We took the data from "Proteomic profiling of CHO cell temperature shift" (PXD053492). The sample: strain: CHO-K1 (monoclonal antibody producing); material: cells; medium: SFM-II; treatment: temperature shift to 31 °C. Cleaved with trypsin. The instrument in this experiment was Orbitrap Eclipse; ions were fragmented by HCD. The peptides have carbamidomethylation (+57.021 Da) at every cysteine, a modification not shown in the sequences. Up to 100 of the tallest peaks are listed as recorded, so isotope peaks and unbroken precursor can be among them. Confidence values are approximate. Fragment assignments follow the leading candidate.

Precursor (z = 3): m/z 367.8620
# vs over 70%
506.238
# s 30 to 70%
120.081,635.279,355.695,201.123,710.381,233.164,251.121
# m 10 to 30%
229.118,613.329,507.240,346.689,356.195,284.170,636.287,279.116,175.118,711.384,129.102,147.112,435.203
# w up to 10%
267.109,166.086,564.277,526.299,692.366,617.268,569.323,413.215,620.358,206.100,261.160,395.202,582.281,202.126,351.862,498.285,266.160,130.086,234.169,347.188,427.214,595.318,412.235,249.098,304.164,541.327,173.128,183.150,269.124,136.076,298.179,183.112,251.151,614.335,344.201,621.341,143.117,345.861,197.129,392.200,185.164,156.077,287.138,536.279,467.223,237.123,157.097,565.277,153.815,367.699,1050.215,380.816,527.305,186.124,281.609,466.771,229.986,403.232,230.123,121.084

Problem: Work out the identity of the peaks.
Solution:
147.112  y1
284.170  y2
413.215  y3
526.299  y4
613.329  y5
710.381  y6
355.695  y6^2+
412.235  y7^2+
279.116  b2
392.200  b3
129.102  y1-H2O
130.086  y1-NH3
266.160  y2-H2O
395.202  y3-H2O
595.318  y5-H2O
692.366  y6-H2O
346.689  y6-H2O^2+
403.232  y7-H2O^2+
251.121  a2
173.128  internal SL-CO
183.112  internal SL-H2O
201.123  internal SL
233.164  internal FL-CO
249.098  internal EH-H2O
261.160  internal FL
267.109  internal EH
467.223  internal SLEH
564.277  internal PSLEH
120.081  imm. F
121.084  imm. F isotope
202.126  internal SL isotope
234.169  internal FL-CO isotope
347.188  y6-H2O^2+ isotope
356.195  y6^2+ isotope
527.305  y4 isotope
565.277  internal PSLEH isotope
614.335  y5 isotope
711.384  y6 isotope

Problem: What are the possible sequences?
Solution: MFLPSLEHK
Probability: 99%